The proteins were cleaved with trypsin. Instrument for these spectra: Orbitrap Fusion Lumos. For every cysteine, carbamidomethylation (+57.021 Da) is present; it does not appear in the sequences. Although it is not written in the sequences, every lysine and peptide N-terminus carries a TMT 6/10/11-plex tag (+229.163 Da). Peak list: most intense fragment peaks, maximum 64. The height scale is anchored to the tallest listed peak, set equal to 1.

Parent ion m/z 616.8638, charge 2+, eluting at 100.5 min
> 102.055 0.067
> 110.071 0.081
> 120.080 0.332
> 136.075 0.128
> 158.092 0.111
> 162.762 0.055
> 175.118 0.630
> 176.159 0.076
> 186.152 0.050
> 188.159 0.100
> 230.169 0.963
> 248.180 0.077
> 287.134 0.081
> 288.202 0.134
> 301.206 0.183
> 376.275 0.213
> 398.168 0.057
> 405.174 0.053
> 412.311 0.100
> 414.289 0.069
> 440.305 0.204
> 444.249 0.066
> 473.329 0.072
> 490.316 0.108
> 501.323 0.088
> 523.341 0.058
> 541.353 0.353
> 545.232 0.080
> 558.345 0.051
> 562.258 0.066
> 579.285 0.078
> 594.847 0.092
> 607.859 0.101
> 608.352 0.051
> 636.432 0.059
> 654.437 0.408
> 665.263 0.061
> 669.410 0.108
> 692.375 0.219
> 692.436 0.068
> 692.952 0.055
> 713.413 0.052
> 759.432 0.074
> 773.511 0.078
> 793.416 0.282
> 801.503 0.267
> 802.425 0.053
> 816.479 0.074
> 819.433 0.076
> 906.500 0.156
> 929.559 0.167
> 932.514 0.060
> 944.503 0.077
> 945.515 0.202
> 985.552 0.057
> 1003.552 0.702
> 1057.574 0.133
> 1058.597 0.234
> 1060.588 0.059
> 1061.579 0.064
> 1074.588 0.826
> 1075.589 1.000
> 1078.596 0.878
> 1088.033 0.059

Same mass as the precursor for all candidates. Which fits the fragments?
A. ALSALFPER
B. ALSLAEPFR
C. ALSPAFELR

Answer C: ALSPAFELR. Tally of matched b and y ions: 8 for A, 7 for B and 11 for C.

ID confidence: probable
Labelled peaks:
ion	m/z
y1	175.118
y2	288.202
y7	819.433
y8	932.514
b1	301.206
b2	414.289
b3	501.323
b5	669.410
b6	816.479
b7	945.515
b8	1058.597
y1-NH3	158.092
a3	473.329
precursor-H2O²⁺	607.859
precursor-NH3²⁺	608.352
imm(E)	102.055
imm(F)	120.080
cleaved tag	230.169
Probably mixed in: PITIFQER, 2+, precursor 616.86. Ions: b2 440.305, b3 541.353, y4 579.285, b4 654.437, y6 793.416, b5 801.503, y7 906.500, b6 929.559